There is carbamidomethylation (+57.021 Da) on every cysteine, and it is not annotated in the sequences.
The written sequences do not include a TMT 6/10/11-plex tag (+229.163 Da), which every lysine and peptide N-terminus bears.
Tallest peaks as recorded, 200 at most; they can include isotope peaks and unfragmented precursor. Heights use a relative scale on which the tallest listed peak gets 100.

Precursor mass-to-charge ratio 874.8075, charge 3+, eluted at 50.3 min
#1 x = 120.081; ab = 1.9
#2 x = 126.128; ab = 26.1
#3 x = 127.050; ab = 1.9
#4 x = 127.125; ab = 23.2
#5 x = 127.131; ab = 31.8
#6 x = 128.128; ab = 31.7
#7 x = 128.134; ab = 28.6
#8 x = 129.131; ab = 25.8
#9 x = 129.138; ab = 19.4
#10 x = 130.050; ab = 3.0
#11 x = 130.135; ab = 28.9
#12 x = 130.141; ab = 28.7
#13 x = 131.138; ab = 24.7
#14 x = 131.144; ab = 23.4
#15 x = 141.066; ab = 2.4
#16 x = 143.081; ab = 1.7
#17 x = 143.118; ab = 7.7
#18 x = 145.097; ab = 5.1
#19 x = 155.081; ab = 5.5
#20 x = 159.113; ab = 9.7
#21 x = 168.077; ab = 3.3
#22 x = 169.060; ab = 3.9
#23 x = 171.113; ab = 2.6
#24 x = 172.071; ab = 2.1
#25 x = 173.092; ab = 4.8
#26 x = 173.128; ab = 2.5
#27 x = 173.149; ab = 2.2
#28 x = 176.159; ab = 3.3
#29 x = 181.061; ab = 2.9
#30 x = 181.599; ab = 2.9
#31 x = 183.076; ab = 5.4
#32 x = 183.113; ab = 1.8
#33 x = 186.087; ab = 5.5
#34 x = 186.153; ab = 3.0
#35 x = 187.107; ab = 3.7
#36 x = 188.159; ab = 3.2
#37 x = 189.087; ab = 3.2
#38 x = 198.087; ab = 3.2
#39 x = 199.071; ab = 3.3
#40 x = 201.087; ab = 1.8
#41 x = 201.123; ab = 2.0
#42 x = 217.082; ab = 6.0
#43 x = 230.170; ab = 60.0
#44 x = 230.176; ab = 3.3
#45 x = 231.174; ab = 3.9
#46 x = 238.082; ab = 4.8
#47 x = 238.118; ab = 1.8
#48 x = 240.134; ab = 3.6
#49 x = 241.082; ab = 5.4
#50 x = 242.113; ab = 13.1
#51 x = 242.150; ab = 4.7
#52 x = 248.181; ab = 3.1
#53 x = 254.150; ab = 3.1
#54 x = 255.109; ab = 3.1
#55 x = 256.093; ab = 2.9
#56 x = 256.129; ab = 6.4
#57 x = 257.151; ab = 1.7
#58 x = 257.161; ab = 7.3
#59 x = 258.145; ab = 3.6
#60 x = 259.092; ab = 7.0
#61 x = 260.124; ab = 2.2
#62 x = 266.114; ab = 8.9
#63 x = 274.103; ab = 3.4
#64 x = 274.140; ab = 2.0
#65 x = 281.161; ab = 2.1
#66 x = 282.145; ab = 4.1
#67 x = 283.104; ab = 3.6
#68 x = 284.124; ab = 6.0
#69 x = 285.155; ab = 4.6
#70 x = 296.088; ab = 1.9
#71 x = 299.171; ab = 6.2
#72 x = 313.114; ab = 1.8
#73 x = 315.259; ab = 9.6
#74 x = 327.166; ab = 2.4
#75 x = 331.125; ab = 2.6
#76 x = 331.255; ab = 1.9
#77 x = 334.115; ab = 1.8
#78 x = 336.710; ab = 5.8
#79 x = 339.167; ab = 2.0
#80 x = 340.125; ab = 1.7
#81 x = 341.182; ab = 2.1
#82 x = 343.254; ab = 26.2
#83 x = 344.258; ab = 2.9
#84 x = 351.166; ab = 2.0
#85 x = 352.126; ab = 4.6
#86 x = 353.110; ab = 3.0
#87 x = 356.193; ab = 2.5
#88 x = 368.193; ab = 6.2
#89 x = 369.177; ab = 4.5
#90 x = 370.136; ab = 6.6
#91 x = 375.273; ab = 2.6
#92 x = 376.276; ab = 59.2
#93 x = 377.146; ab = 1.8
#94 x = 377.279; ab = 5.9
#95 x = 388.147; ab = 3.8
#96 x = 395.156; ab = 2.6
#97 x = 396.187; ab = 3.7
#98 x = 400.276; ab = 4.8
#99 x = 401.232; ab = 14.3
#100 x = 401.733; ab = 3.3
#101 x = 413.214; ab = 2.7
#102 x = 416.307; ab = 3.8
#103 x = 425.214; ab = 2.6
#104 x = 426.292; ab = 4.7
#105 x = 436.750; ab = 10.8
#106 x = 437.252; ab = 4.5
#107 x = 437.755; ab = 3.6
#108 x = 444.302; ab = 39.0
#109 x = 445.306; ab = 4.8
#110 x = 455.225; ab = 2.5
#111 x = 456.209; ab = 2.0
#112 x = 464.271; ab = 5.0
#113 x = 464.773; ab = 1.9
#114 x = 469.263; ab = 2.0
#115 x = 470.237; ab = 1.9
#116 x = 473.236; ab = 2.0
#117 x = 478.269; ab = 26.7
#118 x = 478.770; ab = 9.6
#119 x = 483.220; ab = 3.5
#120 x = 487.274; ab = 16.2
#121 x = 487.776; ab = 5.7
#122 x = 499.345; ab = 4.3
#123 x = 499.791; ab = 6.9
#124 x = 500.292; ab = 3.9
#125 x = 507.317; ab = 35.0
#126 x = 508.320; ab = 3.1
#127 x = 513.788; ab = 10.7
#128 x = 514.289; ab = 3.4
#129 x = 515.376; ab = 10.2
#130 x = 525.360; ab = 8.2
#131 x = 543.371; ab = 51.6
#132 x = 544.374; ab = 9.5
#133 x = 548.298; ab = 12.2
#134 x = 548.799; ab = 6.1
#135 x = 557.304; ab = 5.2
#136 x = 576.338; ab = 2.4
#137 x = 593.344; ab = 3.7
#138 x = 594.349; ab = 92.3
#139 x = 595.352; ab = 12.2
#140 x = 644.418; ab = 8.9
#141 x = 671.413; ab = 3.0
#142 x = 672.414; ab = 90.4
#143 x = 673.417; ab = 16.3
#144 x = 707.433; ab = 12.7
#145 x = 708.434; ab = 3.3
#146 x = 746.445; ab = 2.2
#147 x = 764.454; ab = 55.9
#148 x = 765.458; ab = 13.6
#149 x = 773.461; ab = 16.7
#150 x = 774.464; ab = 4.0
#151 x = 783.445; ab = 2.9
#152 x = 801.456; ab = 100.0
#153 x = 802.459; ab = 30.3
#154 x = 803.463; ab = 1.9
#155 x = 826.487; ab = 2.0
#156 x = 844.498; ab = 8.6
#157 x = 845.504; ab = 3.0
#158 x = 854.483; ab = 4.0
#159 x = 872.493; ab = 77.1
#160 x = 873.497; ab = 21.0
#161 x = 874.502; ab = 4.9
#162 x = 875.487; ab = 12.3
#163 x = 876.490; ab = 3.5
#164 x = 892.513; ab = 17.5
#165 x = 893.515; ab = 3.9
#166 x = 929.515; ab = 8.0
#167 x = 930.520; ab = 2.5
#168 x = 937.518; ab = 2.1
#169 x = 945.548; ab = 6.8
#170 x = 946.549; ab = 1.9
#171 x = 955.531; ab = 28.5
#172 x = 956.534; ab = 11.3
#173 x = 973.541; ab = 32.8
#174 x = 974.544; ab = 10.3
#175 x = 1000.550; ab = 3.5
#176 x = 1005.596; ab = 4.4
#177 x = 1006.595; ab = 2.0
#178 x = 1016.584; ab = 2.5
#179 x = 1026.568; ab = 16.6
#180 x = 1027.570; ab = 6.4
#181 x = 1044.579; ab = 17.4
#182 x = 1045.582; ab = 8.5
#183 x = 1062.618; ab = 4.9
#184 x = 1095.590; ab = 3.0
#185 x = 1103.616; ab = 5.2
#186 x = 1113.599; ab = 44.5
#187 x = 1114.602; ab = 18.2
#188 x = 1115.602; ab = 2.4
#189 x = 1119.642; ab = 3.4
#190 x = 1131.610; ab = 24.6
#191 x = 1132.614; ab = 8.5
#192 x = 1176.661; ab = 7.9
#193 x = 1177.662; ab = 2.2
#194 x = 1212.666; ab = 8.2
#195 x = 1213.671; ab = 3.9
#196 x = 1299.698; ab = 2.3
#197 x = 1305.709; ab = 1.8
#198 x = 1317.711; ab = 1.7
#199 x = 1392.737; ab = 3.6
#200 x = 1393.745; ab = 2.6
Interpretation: LTVEEATASVSEGGGLQGISMK
Chance of being right: 99%
Next best: -
Mods: only the fixed ones; Calculated mass: 2621.3988 Da; Mass error: +0.7 ppm; Backbone bonds with an ion: 21 of 21; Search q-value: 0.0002; Precursor neutral mass: 2621.401 Da
Annotation: 801.456 b5 | 594.349 y3 | 672.414 b4 | 872.493 b6 | 230.170 tag ion | 376.276 y1 | 764.454 y5 | 543.371 b3 | 1113.599 b9-H2O | 444.302 b2 | 507.317 y2 | 973.541 b7 | 127.131 reporter | 128.128 reporter | 802.459 b5 13C | 130.135 reporter | 130.141 reporter | 128.134 reporter | 955.531 b7-H2O | 343.254 b1 | 126.128 reporter | 129.131 reporter | 131.138 reporter | 1131.610 b9 | 131.144 reporter | 127.125 reporter | 873.497 b6 13C | 129.138 reporter | 1114.602 b9-H2O 13C | 892.513 y6 | 1044.579 b8 | 773.461 a5 | 1026.568 b8-H2O | 673.417 b4 13C | 765.458 y5 13C | 242.113 TAS-H2O internal | 707.433 y4 | 595.352 y3 13C | 956.534 b7-H2O 13C | 974.544 b7 13C | 515.376 a3 | 159.113 SV-CO internal | 315.259 a1 | 544.374 b3 13C | 644.418 a4 | 844.498 a6 | 1132.614 b9 13C | 1045.582 b8 13C | 525.360 b3-H2O | 1212.666 b10-H2O | 1176.661 y10 | 143.118 GL-CO internal | 259.092 EE internal | 945.548 a7 | 1027.570 b8-H2O 13C | 256.129 SVS-H2O internal | 299.171 GLQ internal | 217.082 SE internal | 377.279 y1 13C | 155.081 AT-H2O internal | 186.087 QG internal | 241.082 EE-H2O internal | 183.076 EA-H2O internal | 1103.616 a9 | 145.097 AT-CO internal | 1062.618 y8 | 874.502 b6 13C2 | 173.092 AT internal | 445.306 b2 13C | 426.292 b2-H2O | 242.150 LQ internal | 285.155 GGGL internal | 1005.596 y7 | 854.483 b6-H2O | 774.464 a5 13C | 893.515 y6 13C | 231.174 tag ion 13C | 1213.671 b10-H2O 13C | 416.307 a2 | 187.107 SV internal | 258.145 ASV internal | 1392.737 y12 | 240.134 ASV-H2O internal | 1119.642 y9 | 274.103 SEG internal | 708.434 y4 13C | 199.071 SE-H2O internal | 189.087 SE-CO internal | 508.320 y2 13C | 845.504 a6 13C | 783.445 b5-H2O | 256.093 SEG-H2O internal | 344.258 b1 13C | 171.113 GL internal | 331.125 SEGG internal | 1393.745 y12 13C | 356.193 GGLQ internal | 1016.584 a8 | 173.128 TV-CO internal | 1115.602 b9-H2O 13C2 | 576.338 y3-H2O | 1299.698 b11-H2O | 746.445 y5-H2O | 260.124 TAS internal | 1177.662 y10 13C | 172.071 GGG internal | 274.140 SVS internal | 201.123 TV internal | 1006.595 y7 13C | 946.549 a7 13C | 803.463 b5 13C2 | 1305.709 y11 | 201.087 EA internal | 183.113 TV-H2O internal | 1317.711 b11

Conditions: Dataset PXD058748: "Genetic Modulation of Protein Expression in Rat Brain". The sample was prepared from Rattus norvegicus. Recorded for this sample: material: whole brain. Digestion protease: trypsin. For these measurements the instrument was Orbitrap Fusion and fragmentation was done by HCD.